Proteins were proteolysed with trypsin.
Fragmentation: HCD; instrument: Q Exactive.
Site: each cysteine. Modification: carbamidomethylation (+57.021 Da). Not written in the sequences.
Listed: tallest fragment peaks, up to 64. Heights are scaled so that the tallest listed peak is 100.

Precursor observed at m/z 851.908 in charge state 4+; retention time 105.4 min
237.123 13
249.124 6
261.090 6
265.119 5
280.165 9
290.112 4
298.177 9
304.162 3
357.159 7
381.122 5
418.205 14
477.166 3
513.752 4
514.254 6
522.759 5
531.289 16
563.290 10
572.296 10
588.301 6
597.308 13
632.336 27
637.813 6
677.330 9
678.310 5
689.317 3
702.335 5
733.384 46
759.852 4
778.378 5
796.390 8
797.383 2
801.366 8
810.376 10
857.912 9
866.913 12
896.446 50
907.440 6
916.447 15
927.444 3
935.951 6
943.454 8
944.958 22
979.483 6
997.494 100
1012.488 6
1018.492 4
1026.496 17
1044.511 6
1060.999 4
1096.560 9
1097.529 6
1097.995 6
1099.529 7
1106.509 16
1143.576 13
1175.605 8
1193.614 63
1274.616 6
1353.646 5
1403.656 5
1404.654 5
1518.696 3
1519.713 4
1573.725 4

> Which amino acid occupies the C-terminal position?
R, arginine.

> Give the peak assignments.
304.162 (y2 +ER), 418.205 (y3 +N), 531.289 (y4 +L), 632.336 (y5 +T), 733.384 (y6 +T), 896.446 (y7 +Y), 997.494 (y8 +T), 1096.560 (y9 +V), 1193.614 (y10 +P), 597.308 (y10++), 1353.646 (y11 +C), 677.330 (y11++), 1573.725 (y13 +GY), 1519.713 (y26++), 796.390 (b7), 943.454 (b8 +F), 1044.511 (b9 +T), 522.759 (b9++), 1143.576 (b10 +V), 572.296 (b10++), 1274.616 (b11 +M), 637.813 (b11++), 1403.656 (b12 +E), 702.335 (b12++), 1518.696 (b13 +N(deam)), 759.852 (b13++), 810.376 (b14++ +T), 866.913 (b15++ +L), 916.447 (b16++ +V), 944.958 (b17++ +G), 1026.496 (b18++ +Y), 1106.509 (b19++ +C), 979.483 (y8-H2O), 1175.605 (y10-H2O), 588.301 (y10-H2O++), 778.378 (b7-H2O), 513.752 (b9-H2O++), 563.290 (b10-H2O++), 801.366 (b14-H2O++), 857.912 (b15-H2O++), 907.440 (b16-H2O++), 935.951 (b17-H2O++), 1097.995 (b19-NH3++), 237.123 (internal-TY-CO), 249.124 (internal-FT), 261.090 (internal-ME), 265.119 (internal-TY), 280.165 (internal-PVT-H2O), 298.177 (internal-PVT), 357.159 (internal-CPV), 381.122 (internal-GYC), 477.166 (internal-MEN(deam)T), 1404.654 (b12 13C)

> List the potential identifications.
TKHENSVFTVMEN(deam)TLVGYCPVTYTTLNER
Reliability: confident, 99%

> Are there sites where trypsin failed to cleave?
Uncut after K2; total 1.